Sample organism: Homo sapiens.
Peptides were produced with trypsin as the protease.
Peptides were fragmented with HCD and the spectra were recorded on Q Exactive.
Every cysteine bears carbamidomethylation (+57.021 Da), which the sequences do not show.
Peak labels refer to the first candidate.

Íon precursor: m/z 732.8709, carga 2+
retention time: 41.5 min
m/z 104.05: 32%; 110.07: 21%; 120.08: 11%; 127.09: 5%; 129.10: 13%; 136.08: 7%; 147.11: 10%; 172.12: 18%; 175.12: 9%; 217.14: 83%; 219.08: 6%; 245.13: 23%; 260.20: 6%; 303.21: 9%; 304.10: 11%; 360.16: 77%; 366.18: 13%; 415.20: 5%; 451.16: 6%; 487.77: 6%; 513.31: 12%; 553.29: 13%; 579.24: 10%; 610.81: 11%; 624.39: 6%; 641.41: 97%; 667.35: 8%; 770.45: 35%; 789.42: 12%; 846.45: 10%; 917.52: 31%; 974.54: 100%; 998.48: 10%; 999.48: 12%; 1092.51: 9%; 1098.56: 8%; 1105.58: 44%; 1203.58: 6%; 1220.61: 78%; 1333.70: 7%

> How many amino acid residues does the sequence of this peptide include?
It has 12 residues.

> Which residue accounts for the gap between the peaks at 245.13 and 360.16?
gap=115.03; residue=aspartate (D); residue mass=115.03

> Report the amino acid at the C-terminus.
Lysine, i.e. K.

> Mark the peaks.
y8 974.54, y5 641.41, a2 217.14, y10 1220.61, b3 360.16, y9 1105.58, y6 770.45, Imm-M 104.05, y7 917.52, b2 245.13, y1-18 129.10, y9(2+) 553.29, int(DMG) 304.10, y10(2+) 610.81, Imm-F 120.08, y1 147.11, y2 303.21, y11(2+) 667.35, y11 1333.70, y5-17 624.39, y10-17 1203.58, int(DMGF) 451.16, y8(2+) 487.77

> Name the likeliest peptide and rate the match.
MLDMGFEPQIRK [confident]

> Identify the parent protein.
Probable ATP-dependent RNA helicase DDX5 (DDX5, P17844), residues 253 to 264; it is shared, with other genes numbering 1.

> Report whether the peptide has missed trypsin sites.
Yes, 1: after R11.